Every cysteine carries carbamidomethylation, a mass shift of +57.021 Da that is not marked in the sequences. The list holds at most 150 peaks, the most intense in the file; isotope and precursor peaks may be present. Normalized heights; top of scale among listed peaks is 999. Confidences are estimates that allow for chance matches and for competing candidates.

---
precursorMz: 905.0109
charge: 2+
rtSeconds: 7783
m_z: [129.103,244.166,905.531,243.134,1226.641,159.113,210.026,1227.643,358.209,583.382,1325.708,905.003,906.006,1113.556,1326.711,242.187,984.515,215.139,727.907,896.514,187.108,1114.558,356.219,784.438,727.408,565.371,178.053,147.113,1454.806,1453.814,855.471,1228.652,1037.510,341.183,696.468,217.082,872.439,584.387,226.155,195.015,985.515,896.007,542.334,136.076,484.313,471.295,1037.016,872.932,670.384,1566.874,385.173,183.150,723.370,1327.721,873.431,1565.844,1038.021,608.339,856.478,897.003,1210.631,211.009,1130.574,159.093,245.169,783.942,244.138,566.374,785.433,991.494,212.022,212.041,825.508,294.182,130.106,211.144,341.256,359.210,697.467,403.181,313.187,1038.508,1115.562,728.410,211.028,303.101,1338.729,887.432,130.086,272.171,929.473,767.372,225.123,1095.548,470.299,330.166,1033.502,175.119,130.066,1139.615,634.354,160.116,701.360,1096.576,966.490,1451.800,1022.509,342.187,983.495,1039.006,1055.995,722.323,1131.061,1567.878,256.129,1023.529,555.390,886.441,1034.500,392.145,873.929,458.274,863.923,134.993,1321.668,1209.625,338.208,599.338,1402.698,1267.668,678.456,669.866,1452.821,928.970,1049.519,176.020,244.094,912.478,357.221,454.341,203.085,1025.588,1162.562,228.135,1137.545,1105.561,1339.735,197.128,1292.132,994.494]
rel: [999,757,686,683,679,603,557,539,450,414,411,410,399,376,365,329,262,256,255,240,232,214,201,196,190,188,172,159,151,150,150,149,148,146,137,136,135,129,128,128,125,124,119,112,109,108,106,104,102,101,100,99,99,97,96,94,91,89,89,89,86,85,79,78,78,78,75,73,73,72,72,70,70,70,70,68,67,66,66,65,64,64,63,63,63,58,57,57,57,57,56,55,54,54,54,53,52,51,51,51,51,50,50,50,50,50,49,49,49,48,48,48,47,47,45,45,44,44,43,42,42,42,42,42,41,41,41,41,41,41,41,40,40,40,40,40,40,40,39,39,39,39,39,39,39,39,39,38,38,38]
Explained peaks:
147.113 → y1 +K
244.166 → y2 +P
358.209 → y3 +N
471.295 → y4 +I
542.334 → y5 +A
670.384 → y6 +Q
784.438 → y7 +N
855.471 → y8 +A
984.515 → y9 +E
1113.556 → y10 +E
1226.641 → y11 +L
1325.708 → y12 +V
1453.814 → y13 +K
727.408 → y13(2+)
1566.874 → y14 +I
783.942 → y14(2+)
243.134 → b2 +EL
356.219 → b3 +I
484.313 → b4 +K
583.382 → b5 +V
696.468 → b6 +L
825.508 → b7 +E
1025.588 → b9 +EA
1139.615 → b10 +N
1267.668 → b11 +Q
634.354 → b11(2+)
1338.729 → b12 +A
669.866 → b12(2+)
1451.800 → b13 +I
1565.844 → b14 +N
129.103 → y1-18
130.086 → y1-17
226.155 → y2-18
341.183 → y3-17
966.490 → y9-18
1095.548 → y10-18
1209.625 → y11-17
225.123 → b2-18
338.208 → b3-18
565.371 → b5-18
678.456 → b6-18
215.139 → a2
555.390 → a5
896.007 → prec-18(2+)
896.514 → prec-17(2+)
228.135 → internal IN
242.187 → internal IK
313.187 → internal QAI
341.256 → internal IKV
454.341 → internal LIKV
470.299 → internal KVLE
130.106 → y1-18 M+1
244.138 → b2 M+1
245.169 → y2 M+1
342.187 → y3-17 M+1
357.221 → b3 M+1
359.210 → y3 M+1
566.374 → b5-18 M+1
584.387 → b5 M+1
697.467 → b6 M+1
727.907 → y13(2+) M+1
728.410 → y13(2+) M+2
856.478 → y8 M+1
985.515 → y9 M+1
1114.558 → y10 M+1
1115.562 → y10 M+2
1227.643 → y11 M+1
1228.652 → y11 M+2
1326.711 → y12 M+1
1327.721 → y12 M+2
1339.735 → b12 M+1
1454.806 → y13 M+1
1567.878 → y14 M+1
Sequence: ELIKVLEEANQAINPK - 0.99
Calculated monoisotopic mass: 1808.0044 Da
Precursor error: +1.6 ppm
Bonds covered: 14 of 15

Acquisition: Species in the dataset: Homo sapiens and Mus musculus. The protein sample was treated with trypsin for digestion. Acquisition instrument: Q Exactive.